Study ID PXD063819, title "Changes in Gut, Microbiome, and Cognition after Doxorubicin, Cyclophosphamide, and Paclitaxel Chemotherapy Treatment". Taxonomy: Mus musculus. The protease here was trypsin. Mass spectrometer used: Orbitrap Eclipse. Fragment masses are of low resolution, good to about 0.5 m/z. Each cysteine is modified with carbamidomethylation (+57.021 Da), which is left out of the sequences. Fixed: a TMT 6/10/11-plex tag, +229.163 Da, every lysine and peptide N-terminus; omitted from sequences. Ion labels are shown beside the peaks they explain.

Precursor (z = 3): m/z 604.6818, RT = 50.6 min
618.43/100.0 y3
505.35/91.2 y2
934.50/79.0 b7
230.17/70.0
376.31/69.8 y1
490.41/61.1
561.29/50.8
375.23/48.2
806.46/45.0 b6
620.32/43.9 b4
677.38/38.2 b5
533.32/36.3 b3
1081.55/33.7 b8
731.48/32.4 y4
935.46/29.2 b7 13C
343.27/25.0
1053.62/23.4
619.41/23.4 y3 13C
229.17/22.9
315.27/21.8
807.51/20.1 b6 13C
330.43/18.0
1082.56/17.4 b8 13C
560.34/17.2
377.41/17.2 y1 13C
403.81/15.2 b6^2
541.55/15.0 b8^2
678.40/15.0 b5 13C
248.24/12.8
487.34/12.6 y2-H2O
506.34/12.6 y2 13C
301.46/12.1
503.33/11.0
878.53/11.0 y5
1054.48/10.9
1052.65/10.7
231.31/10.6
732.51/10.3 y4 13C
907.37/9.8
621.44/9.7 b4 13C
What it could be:
#1 VGFSGEQFILEK - 99%
PTMs: only the fixed ones
Monoisotopic mass: 1811.0235 Da
Error: +0.0 ppm
Share of listed intensity explained: 64%
Cleavages seen: 9 of 11
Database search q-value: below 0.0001
Protein match: Crystallin beta-gamma domain containing 2 (Crybg2, A0A2I3BQG2)
Location: 1475-1486
Measured neutral mass: 1811.024 Da
Order taken from the database: V1-F3